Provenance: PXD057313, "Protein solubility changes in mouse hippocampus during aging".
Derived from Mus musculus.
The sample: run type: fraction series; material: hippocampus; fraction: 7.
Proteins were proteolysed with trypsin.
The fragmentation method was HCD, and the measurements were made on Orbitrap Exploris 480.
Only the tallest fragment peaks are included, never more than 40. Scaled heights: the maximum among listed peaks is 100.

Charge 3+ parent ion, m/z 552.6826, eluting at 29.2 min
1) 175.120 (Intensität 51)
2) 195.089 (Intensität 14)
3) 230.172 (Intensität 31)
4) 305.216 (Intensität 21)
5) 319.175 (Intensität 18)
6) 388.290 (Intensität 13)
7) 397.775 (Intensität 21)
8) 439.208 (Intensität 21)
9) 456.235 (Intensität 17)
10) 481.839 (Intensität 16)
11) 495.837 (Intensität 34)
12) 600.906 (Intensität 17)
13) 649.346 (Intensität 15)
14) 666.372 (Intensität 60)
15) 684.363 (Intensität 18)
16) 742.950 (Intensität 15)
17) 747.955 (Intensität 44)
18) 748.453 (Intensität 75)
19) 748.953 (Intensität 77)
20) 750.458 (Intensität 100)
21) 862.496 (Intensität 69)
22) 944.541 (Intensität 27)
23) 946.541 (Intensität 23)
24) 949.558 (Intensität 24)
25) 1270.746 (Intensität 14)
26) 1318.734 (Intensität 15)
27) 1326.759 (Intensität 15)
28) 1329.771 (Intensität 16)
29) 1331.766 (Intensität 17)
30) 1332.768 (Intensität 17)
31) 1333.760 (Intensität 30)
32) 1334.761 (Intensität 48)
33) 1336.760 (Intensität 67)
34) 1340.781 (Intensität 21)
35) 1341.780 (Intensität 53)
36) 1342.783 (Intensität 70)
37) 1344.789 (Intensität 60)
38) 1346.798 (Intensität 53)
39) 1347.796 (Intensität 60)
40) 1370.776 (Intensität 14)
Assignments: 175.120 y1, 305.216 cleaved tag, 319.175 y3, 397.775 b2^2, 439.208 y4-NH3, 456.235 y4, 495.837 b4^2, 600.906 b6^2, 649.346 y6-NH3, 666.372 y6, 862.496 y8
Proposed peptides:
  [TMTpro]-GK[TMTpro]PVPIHGSR, very high
PTMs: a TMTpro tag on the N-terminus and a TMTpro tag on K2; Chemical formula: C62[13C]14H128N18[15N]4O18; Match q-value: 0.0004; Source protein: 2',3'-cyclic-nucleotide 3'-phosphodiesterase (Cnp, P16330); Precursor neutral mass: 1655.026 Da; Stretches of unproven order: G1-K2, P3-V4, P5-I6, G8-S9